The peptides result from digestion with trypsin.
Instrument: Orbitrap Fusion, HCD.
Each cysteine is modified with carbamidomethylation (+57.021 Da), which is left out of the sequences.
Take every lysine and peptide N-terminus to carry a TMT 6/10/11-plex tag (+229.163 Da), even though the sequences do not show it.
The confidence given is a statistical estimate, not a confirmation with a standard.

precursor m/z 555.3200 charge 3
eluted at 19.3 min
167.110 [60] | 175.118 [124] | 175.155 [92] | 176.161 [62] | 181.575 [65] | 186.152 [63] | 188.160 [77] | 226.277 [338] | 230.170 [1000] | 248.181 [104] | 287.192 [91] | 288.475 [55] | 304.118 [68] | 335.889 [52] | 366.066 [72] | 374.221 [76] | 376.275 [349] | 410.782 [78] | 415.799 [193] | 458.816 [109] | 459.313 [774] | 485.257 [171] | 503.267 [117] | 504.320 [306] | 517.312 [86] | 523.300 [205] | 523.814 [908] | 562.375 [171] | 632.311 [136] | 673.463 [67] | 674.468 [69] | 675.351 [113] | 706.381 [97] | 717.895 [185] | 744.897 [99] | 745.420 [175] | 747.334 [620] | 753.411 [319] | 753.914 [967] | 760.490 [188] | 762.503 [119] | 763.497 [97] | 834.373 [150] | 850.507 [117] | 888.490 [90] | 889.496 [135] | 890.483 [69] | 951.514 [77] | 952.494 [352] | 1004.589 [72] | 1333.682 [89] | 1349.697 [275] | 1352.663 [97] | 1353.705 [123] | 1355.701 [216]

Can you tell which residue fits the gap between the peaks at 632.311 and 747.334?
For a gap of 115.023, the match is aspartate (D), with residue mass 115.027.

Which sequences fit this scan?
* GSEEDSPKK (99%)

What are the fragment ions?
mz,ion
376.275,y1
415.799,y3^2
459.313,y4^2
287.192,b1
374.221,b2
503.267,b3
632.311,b4
747.334,b5
834.373,b6
485.257,b3-H2O
230.170,tag ion

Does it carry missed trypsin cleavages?
Number missed: 1, directly after K8.